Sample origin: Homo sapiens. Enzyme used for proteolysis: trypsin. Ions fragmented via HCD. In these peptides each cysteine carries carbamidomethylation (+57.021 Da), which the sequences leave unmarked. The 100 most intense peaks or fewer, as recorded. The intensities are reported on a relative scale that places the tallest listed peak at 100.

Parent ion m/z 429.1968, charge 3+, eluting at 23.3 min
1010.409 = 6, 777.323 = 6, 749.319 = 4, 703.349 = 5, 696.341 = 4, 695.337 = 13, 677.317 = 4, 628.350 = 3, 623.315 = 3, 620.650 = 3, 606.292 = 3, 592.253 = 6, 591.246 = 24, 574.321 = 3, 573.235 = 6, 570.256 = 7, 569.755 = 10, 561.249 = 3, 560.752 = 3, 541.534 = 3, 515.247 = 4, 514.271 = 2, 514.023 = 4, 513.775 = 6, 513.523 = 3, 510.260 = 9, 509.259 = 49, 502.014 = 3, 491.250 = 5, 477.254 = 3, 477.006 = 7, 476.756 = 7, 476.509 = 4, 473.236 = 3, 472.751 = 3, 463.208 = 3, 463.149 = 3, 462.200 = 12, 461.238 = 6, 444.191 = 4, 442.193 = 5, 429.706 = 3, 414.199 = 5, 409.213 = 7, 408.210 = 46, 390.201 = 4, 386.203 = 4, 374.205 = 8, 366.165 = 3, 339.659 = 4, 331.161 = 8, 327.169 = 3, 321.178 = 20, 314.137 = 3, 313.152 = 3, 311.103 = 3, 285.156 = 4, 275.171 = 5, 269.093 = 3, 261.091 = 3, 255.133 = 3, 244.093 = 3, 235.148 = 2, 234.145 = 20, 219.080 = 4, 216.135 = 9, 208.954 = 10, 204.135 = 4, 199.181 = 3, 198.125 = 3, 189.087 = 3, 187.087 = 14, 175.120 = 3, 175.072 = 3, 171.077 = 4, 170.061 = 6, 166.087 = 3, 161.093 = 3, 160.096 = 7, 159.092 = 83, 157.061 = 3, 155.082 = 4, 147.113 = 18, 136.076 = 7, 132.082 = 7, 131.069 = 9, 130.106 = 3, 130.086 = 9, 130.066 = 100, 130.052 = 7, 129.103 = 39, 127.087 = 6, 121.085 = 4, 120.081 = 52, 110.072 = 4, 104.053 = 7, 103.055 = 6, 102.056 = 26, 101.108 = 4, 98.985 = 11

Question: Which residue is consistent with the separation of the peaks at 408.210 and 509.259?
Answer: The gap is 101.049, which matches threonine (T), residue mass 101.048.

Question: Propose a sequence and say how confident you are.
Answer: {"KSDMEWTSSSK": "99%"}

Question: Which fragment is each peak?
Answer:
101.108 → a1
102.056 → Imm-E
104.053 → Imm-M
129.103 → y1-H2O
130.086 → y1-NH3
147.113 → y1
157.061 → internal SS-H2O
159.092 → Imm-W
160.096 → Imm-W isotope
161.093 → y3²⁺
166.087 → b3²⁺
171.077 → internal TS-H2O
175.072 → internal SS
189.087 → internal TS
198.125 → b2-H2O
216.135 → b2
234.145 → y2
235.148 → y2 isotope
255.133 → y5²⁺
261.091 → internal ME
313.152 → b3-H2O
314.137 → b3-NH3
321.178 → y3
331.161 → b3
339.659 → y6-NH3²⁺
390.201 → y4-H2O
408.210 → y4
409.213 → y4 isotope
444.191 → b4-H2O
462.200 → b4
463.149 → internal SDME
463.208 → b4 isotope
491.250 → y5-H2O
509.259 → y5
510.260 → y5 isotope
573.235 → b5-H2O
591.246 → b5
592.253 → b5 isotope
695.337 → y6
696.341 → y6 isotope
777.323 → b6